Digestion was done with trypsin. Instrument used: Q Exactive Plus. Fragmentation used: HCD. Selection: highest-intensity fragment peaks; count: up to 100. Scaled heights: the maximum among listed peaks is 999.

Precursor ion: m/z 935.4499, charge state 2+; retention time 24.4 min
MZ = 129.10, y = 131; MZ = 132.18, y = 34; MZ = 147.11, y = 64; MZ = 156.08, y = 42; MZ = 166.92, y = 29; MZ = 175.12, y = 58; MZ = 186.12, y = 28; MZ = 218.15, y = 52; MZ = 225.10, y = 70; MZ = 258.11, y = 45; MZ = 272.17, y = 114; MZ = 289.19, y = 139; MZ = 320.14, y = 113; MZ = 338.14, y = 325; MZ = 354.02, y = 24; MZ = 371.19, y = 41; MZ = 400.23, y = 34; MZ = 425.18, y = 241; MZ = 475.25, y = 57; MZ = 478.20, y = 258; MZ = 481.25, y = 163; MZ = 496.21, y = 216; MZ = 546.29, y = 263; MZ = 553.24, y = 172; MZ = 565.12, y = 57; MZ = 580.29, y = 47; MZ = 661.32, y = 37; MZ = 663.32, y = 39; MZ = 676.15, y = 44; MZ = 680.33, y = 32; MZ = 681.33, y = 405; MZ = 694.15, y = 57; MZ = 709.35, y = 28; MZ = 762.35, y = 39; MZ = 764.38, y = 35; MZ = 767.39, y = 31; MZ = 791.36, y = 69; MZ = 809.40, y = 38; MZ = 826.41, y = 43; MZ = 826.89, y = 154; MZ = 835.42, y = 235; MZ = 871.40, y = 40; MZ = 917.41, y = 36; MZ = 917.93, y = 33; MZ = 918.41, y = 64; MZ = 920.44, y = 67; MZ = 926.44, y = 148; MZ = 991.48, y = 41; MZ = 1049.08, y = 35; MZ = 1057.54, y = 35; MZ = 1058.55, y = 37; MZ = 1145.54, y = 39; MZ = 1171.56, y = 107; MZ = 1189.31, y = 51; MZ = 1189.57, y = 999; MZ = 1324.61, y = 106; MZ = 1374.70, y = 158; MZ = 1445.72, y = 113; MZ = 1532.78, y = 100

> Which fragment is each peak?
147.11	y1
218.15	y2
289.19	y3
475.25	y5
546.29	y6
661.32	y7
762.35	y8
920.44	y10
991.48	y11
1189.57	y13
1374.70	y15
1445.72	y16
1532.78	y17
835.42	y18++
338.14	b3
425.18	b4
496.21	b5
553.24	b6
681.33	b7
1324.61	b14
791.36	b17++
826.89	b18++
129.10	y1-H2O
1171.56	y13-H2O
826.41	y18-H2O++
320.14	b3-H2O
478.20	b5-H2O
663.32	b7-H2O
926.44	p-H2O++
186.12	internal-GK
225.10	internal-HS
258.11	internal-AGE

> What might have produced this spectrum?
AEHSAGKPTAGTTDAGEAAK
Estimated confidence: 99%
Could also be: -

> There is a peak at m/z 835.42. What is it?
The peak at m/z 835.42 is assigned to y18++, which represents the last 18 residues (HSAGKPTAGTTDAGEAAK), charge 2+.

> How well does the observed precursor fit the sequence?
Calculated m/z: 935.4505; error: -0.6 ppm.

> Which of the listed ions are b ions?
b3, b4, b5, b6, b7, b14, b17 and b18.